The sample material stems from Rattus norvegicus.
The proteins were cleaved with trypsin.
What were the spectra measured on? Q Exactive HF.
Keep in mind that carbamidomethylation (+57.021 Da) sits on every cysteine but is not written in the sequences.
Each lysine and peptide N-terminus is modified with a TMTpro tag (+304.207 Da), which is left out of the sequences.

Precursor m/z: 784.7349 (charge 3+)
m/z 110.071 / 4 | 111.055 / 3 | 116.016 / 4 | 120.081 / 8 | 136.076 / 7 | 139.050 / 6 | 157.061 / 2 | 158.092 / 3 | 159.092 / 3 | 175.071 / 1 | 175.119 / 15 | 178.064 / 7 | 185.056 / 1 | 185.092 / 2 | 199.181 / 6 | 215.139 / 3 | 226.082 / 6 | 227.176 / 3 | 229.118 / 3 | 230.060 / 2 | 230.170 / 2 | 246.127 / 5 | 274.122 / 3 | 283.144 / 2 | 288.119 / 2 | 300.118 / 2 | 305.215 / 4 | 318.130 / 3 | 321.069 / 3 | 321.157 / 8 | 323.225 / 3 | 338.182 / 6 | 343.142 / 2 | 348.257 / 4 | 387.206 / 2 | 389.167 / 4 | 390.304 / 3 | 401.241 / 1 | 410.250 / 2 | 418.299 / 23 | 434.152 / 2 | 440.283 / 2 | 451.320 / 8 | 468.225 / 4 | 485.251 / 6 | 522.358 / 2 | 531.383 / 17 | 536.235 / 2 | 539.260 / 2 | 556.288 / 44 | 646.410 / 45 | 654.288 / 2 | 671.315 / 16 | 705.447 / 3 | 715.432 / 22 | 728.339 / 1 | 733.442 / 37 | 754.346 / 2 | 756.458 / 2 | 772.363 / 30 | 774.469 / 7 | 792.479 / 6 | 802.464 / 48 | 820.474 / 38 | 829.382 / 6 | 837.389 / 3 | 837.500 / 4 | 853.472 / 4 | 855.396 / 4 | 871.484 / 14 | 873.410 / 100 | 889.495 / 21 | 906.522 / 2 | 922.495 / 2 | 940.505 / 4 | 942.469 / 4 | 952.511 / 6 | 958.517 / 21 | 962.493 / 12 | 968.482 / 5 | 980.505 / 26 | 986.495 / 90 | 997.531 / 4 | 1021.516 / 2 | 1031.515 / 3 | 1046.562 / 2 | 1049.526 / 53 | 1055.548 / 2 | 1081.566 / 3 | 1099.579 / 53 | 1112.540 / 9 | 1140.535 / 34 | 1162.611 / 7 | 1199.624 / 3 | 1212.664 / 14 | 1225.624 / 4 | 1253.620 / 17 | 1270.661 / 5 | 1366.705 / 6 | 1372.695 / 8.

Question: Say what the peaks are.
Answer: 120.081 Imm-F, 136.076 Imm-Y, 157.061 int(SS-H2O), 158.092 y1-NH3, 175.071 int(SS), 175.119 y1, 199.181 int(LL-CO), 215.139 int(IT), 227.176 int(LL), 229.118 int(LD), 246.127 int(CL-CO), 274.122 int(CL), 288.119 int(TDA), 300.118 int(TTD-H2O), 305.215 whole tag, 318.130 int(TTD), 321.069 int(CC), 321.157 y2-NH3, 338.182 y2, 387.206 int(CLL), 389.167 int(TTDA), 390.304 a1, 418.299 b1, 434.152 int(CCL), 468.225 y3-NH3, 485.251 y3, 531.383 b2, 539.260 y4-NH3, 556.288 y4, 646.410 b3, 654.288 y5-NH3, 671.315 y5, 705.447 a4, 715.432 b4-H2O, 733.442 b4, 754.346 y6-H2O, 772.363 y6, 792.479 a5, 802.464 b5-H2O, 820.474 b5, 855.396 y7-H2O, 873.410 y7, 952.511 a6, 962.493 b6-H2O, 968.482 y8-H2O, 980.505 b6, 986.495 y8, 1081.566 y9-H2O, 1099.579 y9, 1112.540 a7, 1140.535 b7, 1212.664 y10, 1225.624 a8, 1253.620 b8, 1366.705 b9, 1372.695 y11

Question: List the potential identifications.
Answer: {"ILDSSCCLLITTDAFYR": "99%"}

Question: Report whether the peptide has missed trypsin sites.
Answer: The peptide contains none.

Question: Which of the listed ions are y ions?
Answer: y1, y2, y3, y4, y5, y6, y7, y8, y9, y10 and y11.

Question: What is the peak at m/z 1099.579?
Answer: m/z 1099.579 corresponds to y9, i.e. the last 9 residues (LITTDAFYR), charge 1+.

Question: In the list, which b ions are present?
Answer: b1, b2, b3, b4, b5, b6, b7, b8 and b9.